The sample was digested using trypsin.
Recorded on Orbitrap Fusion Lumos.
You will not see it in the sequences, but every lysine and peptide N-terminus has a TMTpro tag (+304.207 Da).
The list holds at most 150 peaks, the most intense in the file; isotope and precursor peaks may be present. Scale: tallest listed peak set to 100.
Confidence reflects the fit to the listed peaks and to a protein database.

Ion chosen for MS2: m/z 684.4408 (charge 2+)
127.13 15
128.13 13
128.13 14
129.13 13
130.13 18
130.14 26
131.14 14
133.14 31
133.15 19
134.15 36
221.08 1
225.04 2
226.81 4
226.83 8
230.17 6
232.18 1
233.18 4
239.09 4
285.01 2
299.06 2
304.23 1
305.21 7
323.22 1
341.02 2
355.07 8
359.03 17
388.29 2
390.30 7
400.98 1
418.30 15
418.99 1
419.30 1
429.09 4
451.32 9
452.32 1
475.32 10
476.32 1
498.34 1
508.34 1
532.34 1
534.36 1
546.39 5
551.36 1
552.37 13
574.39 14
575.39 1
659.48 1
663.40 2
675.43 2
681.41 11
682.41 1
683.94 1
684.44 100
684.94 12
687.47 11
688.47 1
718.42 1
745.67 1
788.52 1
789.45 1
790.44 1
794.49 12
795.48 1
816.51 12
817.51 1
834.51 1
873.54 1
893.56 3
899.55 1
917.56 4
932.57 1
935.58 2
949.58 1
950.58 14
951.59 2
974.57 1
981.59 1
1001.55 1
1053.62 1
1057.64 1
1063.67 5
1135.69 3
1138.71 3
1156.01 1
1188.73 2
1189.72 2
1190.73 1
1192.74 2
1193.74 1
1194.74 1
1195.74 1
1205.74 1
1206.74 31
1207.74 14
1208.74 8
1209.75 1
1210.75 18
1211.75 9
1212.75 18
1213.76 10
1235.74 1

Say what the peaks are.
tag reporter (127.13) | tag reporter (128.13) | tag reporter (128.13) | tag reporter (129.13) | tag reporter (130.13) | tag reporter (130.14) | tag reporter (131.14) | tag reporter (133.14) | tag reporter (133.15) | tag reporter (134.15) | cleaved tag (305.21) | a(1) (390.30) | b(1) (418.30) | b(1) 13C (419.30) | y(1) (451.32) | y(1) 13C (452.32) | b(2) (475.32) | b(2) 13C (476.32) | y(2)-H2O (534.36) | a(3) (546.39) | y(2) (552.37) | b(3) (574.39) | b(3) 13C (575.39) | a(4) (659.48) | y(3)-H2O (663.40) | precursor-H2O++ (675.43) | y(3) (681.41) | y(3) 13C (682.41) | precursor++ (684.44) | precursor++ 13C (684.94) | b(4) (687.47) | b(4) 13C (688.47) | a(5) (788.52) | y(4) (794.49) | b(5) (816.51) | b(5) 13C (817.51) | y(5) (893.56) | b(6)-H2O (899.55) | b(6) (917.56) | y(6)-H2O (932.57) | y(6) (950.58) | y(6) 13C (951.59)

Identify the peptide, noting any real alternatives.
LGVLETK [99%]

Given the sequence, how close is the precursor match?
-0.8 ppm, based on a calculated m/z of 684.4413.

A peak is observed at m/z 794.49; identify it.
You are looking at y(4) at m/z 794.49, which corresponds to the last 4 residues (LETK), charge 1+.

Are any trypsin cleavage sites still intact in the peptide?
None.